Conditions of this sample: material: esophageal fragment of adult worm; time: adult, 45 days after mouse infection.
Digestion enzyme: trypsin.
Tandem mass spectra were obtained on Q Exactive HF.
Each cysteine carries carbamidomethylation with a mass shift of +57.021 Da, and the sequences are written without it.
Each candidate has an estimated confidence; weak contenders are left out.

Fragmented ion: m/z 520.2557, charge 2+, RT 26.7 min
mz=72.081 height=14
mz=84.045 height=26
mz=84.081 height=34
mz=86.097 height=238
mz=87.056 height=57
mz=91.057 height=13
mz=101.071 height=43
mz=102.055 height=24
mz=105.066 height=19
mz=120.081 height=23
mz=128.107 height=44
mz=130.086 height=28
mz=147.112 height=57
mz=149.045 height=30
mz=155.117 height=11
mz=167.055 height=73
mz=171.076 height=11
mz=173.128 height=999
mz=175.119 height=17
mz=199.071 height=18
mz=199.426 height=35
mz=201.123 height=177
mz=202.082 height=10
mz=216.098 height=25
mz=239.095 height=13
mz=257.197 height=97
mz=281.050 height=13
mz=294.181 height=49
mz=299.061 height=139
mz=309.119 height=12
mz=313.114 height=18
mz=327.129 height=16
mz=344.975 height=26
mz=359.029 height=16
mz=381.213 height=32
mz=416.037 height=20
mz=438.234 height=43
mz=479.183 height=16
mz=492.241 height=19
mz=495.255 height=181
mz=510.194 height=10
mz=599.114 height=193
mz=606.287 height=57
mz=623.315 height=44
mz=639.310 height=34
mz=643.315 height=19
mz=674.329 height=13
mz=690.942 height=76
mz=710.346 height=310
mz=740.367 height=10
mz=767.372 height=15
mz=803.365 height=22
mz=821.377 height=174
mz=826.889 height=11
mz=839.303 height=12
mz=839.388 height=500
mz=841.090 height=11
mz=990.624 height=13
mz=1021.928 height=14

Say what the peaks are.
147.112: y1; 294.181: y2; 381.213: y3; 438.234: y4; 495.255: y5; 623.315: y6; 710.346: y7; 839.388: y8; 201.123: b2; 130.086: y1-NH3; 606.287: y6-NH3; 821.377: y8-H2O; 173.128: a2; 202.082: GGS internal; 216.098: SQ internal; 84.045: imm. E-H2O; 84.081: imm. K-NH3; 86.097: imm. L/I; 101.071: imm. Q; 102.055: imm. E; 120.081: imm. F

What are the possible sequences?
SIESQGGSFK (confident)

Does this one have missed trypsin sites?
Missed cleavages: none.

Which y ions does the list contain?
y1, y2, y3, y4, y5, y6, y7 and y8.